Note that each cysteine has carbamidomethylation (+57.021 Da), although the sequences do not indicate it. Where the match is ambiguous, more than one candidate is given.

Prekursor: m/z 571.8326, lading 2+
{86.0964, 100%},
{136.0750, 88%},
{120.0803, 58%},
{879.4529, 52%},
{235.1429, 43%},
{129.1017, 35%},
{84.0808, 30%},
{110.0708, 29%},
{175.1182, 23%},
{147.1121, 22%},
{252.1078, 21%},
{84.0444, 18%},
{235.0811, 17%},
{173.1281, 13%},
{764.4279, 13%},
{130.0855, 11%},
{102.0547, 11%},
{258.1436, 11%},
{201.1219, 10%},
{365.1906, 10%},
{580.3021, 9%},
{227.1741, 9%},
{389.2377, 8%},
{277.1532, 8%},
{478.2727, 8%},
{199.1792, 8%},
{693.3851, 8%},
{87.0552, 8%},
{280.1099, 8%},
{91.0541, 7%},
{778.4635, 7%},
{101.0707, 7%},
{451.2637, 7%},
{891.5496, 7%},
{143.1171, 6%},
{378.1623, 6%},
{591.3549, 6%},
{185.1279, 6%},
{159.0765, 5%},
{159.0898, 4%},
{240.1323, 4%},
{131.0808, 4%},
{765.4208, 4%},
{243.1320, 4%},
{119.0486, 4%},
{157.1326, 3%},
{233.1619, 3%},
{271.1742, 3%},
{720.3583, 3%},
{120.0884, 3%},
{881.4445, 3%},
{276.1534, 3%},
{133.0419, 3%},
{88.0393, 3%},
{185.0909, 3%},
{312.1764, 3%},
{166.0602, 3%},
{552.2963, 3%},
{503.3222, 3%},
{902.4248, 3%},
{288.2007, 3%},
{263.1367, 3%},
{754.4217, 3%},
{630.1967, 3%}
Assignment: NHILYLLEK
Confidence: 95%
Mods: none; Formula: C54H87N13O14; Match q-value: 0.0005; Protein match: RNA helicase (MEDL_64438, A0A8S3VD49); Position in protein: 25-33
Ion assignments:
147.1121 → y1
276.1534 → y2
389.2377 → y3
778.4635 → y6
891.5496 → y7
252.1078 → b2
365.1906 → b3
478.2727 → b4
754.4217 → b6
129.1017 → y1-H2O
130.0855 → y1-NH3
258.1436 → y2-H2O
235.0811 → b2-NH3
87.0552 → a1
199.1792 → internal IL-CO
227.1741 → internal IL
243.1320 → internal LE
277.1532 → internal LY
503.3222 → internal ILYL
84.0444 → immonium E-H2O
84.0808 → immonium K-NH3
86.0964 → immonium L/I
102.0547 → immonium E
110.0708 → immonium H
136.0750 → immonium Y

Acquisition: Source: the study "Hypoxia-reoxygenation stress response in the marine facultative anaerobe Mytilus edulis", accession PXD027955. Sample species: Mytilus edulis. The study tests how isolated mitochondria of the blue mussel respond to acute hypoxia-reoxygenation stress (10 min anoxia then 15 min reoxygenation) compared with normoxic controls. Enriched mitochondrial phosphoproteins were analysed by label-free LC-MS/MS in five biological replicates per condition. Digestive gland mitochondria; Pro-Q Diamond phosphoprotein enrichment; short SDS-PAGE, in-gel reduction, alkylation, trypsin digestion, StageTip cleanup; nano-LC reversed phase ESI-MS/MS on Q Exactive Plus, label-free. Conditions of this sample: material: digestive gland mitochondria; extract: phosphoprotein enrichment; treatment: normoxic control. Proteins were digested with trypsin.